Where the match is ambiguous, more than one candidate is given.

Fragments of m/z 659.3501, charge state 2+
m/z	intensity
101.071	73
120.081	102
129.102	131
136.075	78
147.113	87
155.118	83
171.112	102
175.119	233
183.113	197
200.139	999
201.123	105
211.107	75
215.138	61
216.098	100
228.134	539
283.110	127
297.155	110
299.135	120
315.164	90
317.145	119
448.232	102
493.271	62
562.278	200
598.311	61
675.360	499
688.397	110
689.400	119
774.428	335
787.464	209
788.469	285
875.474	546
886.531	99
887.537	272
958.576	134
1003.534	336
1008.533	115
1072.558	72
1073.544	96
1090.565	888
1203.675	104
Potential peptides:
* NLSQTVLNAMAR	confident
PTMs: none; Elemental formula: C54H96N18O18S; Calculated mass: 1316.6871 Da; Precursor error: -1.1 ppm; Matched intensity: 70%; From protein: transketolase (AXG93_3340s1130, A0A176VV86); Species: Marchantia polymorpha; Precursor neutral mass: 1316.686 Da; Order not fixed by the main ion series: N1-L2, A9-A11
Fragment ions: 101.07 = imm Q | 175.12 = y1 | 183.11 = internal LS-H2O | 200.14 = a2 | 201.12 = internal LS | 211.11 = b2-NH3 | 216.10 = internal SQ | 228.13 = b2 | 297.16 = b3-H2O | 299.14 = internal SQT-H2O | 315.16 = b3 | 317.15 = internal SQT | 448.23 = y4 | 562.28 = y5 | 675.36 = y6 | 774.43 = y7 | 875.47 = y8 | 1003.53 = y9 | 1073.54 = y10-NH3 | 1090.57 = y10

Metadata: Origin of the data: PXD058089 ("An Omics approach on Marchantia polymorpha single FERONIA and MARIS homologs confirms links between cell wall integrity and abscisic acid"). Species: Marchantia polymorpha. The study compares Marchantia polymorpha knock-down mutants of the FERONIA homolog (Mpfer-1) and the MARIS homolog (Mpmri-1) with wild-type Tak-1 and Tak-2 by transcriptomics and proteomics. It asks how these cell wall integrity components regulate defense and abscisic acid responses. Experimental condition: run type: fraction series; material: thallus with rhizoids; pooled conditions: Tak-1, Tak-2, Mpfer-1, Mpmri-1; extract: strong cation exchange fractionation; fraction: SCX fraction 5. The protease here was trypsin. Fragmentation was carried out by HCD, with Q Exactive Plus as the instrument.